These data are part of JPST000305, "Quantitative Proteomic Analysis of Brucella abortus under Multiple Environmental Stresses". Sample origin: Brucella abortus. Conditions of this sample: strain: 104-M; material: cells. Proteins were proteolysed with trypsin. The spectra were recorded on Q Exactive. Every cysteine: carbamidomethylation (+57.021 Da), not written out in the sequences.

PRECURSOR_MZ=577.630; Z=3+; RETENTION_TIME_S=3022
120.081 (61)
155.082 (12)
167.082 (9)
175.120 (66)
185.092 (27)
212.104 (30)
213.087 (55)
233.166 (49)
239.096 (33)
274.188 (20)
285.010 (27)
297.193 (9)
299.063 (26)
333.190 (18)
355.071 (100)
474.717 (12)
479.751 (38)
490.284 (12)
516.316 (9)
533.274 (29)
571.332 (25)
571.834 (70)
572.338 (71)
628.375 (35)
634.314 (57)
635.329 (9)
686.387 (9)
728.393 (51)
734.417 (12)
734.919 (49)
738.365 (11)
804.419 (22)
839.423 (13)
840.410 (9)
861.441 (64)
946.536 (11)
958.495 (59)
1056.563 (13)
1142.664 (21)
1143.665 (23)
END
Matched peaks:
175.120: y1+
333.190: y3+
634.314: y6+
804.419: y8+
861.441: y9+
958.495: y10+
479.751: y10++
212.104: internal-PGG
120.081: imm F
Leading candidate: FTADAPGIPGGLTAEGTR
Confidence in the match: fairly high
Mods: none; Calculated monoisotopic mass: 1729.8635 Da; Intensity explained: 33%; Cleavages seen: 6 of 17; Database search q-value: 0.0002; Protein's organism: Brucella abortus; Measured neutral mass: 1729.868 Da